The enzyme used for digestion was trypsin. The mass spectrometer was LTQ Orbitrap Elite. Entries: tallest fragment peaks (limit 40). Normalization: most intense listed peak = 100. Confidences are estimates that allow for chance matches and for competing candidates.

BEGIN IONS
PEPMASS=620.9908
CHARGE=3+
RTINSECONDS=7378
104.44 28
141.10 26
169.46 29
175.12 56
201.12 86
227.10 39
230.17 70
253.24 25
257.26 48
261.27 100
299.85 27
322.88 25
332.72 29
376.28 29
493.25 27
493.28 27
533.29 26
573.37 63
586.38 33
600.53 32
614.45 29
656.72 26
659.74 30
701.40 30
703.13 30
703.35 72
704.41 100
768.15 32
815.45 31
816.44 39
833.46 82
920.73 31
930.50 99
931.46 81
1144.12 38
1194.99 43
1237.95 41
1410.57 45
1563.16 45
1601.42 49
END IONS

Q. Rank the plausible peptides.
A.
#1 DIK[+229.1629]DDDPEMTAIIR | 0.99

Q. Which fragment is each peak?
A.
175.12	y1
201.12	a2
230.17	whole tag
573.37	y5
586.38	b3
701.40	b4
703.35	internal K[+229.1629]DDD
704.41	y6
815.45	y7-H2O
816.44	b5
833.46	y7
930.50	y8
931.46	b6

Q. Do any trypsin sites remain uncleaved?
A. Yes, 1: after K3.

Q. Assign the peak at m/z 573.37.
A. You are looking at y5 at m/z 573.37, which corresponds to the last 5 residues (TAIIR), charge 1+.

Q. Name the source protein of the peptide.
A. Glycine hydroxymethyltransferase (MGAL_10B012135, A0A8B6D5N5), residues 14 to 27.